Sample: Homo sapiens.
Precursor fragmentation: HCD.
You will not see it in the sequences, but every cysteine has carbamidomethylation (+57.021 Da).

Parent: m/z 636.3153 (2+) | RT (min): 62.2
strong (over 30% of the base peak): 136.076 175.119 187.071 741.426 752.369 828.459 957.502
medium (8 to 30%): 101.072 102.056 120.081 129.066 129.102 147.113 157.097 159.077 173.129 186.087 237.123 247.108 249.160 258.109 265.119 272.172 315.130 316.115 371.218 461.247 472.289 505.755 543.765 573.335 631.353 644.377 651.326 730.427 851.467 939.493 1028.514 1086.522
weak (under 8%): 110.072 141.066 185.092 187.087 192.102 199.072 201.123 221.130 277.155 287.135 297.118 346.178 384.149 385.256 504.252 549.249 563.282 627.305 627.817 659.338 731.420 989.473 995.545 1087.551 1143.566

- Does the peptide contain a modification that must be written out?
  The answer is no.

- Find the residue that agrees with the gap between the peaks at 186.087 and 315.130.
  A residue mass of 129.043, that of glutamate (E), matches the observed gap of 129.043.

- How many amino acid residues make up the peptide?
  A total of 13 residues.

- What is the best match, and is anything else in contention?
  {"GAGEESPATSLPR": 0.99}

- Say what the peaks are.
  741.426 is y7 | 828.459 is y8 | 187.071 is int. GE | 957.502 is y9 | 175.119 is y1 | 272.172 is y2 | 186.087 is b3 | 371.218 is y7(2+) | 157.097 is int. SP-28 | 129.066 is b2 | 101.072 is a2 | 316.115 is int. GEE | 173.129 is int. SL-28 | 315.130 is b4 | 939.493 is y9-18 | 472.289 is y4 | 573.335 is y5 | 102.056 is immonium E | 159.077 is int. GE-28 | 644.377 is y6 | 258.109 is int. AGE | 287.135 is a4 | 185.092 is int. SP | 563.282 is y11-18(2+) | 1143.566 is y11 | 297.118 is b4-18 | 385.256 is y3 | 201.123 is int. SL | 627.305 is prec-18(2+)

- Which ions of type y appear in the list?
  y1, y2, y3, y4, y5, y6, y7, y8, y9 and y11.